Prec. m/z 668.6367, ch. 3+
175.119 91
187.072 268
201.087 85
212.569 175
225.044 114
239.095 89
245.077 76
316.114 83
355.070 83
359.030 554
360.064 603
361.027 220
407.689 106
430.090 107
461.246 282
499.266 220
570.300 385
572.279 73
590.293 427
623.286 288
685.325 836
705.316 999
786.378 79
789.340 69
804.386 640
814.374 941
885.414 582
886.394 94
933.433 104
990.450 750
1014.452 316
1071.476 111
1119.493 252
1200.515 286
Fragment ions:
mz,ion
175.12,y1
461.25,y4
590.29,y5
705.32,y6
804.39,y7
933.43,y8
990.45,y9
1119.49,y10
499.27,b5
570.30,b6
685.33,b7
814.37,b8
407.69,b8++
885.41,b9
1014.45,b10
1071.48,b11
1200.52,b12
572.28,y5-H2O
786.38,y7-H2O
187.07,int AD
201.09,int AE
245.08,int DE
316.11,int ADE
Candidates, best first:
- RAEAAADEAEGEVDETANR (99%)
Chemical formula: C78H126N26O36
Protein match: Protein GrpE (grpE, Q57FK5)
Order not shown by the fragments: R1-A5, T16-N18

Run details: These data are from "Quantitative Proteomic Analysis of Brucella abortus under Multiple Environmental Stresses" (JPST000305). Species sampled: Brucella abortus. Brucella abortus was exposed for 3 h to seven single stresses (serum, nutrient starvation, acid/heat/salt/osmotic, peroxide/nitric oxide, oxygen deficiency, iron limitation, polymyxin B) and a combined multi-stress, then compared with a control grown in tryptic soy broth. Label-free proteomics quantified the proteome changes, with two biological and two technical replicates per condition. Conditions of this sample: strain: 104-M; material: cells. Proteins were digested with trypsin. The instrument in this experiment was Q Exactive.